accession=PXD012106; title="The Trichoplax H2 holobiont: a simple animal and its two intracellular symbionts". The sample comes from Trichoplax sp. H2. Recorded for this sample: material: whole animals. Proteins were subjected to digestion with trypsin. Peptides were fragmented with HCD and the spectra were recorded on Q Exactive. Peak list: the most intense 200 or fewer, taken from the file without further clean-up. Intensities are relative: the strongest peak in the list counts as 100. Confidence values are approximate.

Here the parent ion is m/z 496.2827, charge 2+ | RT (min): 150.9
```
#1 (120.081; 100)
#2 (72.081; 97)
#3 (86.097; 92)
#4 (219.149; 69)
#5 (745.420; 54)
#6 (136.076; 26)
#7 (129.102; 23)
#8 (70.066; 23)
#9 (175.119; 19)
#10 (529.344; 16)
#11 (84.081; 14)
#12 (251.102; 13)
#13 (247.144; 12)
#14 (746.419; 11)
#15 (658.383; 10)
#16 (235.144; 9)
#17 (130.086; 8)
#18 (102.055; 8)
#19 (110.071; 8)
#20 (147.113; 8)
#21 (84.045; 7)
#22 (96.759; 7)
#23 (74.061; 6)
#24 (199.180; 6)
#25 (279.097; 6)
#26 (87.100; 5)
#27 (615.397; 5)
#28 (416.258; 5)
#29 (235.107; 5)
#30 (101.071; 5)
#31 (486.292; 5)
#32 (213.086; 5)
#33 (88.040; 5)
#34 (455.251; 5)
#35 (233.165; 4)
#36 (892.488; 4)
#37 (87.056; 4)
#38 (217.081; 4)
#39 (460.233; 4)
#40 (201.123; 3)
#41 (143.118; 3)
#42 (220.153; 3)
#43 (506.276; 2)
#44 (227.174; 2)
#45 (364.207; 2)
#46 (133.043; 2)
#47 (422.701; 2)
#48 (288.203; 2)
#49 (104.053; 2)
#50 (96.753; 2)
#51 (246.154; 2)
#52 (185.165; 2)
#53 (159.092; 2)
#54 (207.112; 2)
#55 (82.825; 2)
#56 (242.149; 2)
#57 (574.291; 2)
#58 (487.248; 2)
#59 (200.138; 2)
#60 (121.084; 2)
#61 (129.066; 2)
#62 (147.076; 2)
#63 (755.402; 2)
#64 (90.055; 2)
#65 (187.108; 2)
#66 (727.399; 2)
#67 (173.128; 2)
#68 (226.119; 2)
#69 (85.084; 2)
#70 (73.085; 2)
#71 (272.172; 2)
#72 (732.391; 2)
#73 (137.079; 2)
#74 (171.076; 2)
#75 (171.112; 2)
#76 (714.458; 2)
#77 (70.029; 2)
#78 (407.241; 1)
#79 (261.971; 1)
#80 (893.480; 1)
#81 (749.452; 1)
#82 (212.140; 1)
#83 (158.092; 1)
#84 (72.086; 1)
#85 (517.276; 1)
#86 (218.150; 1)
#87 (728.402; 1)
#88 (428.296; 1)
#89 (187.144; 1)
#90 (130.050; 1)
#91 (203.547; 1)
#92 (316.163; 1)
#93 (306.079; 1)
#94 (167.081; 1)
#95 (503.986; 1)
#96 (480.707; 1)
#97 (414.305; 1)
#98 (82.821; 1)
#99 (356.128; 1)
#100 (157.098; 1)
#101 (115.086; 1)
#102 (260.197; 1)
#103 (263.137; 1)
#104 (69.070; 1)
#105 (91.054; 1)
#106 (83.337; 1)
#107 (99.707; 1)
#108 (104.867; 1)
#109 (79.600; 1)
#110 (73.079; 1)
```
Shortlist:
#1 VFSEIQLR (confidence 99%)
Modifications: none
Precursor error: +1.0 ppm
Order taken from the database: none
Matched peaks:
y(1)	175.119
y(2)	288.203
y(3)	416.258
y(4)	529.344
y(5)	658.383
y(6)	745.420
y(7)	892.488
b(2)	247.144
y(1)-17	158.092
y(6)-18^2	364.207
b(3)-18	316.163
a(2)	219.149
internal-FS-28	207.112
internal-SE	217.081
internal-FS	235.107
internal-IQ	242.149
imm(V)	72.081
imm(E-18)	84.045
imm(L/I)	86.097
imm(Q)	101.071
imm(E)	102.055
imm(F)	120.081
imm(V) iso1	73.085
imm(L/I) iso1	87.100
imm(F) iso1	121.084
a(2) iso1	220.153
y(6) iso1	746.419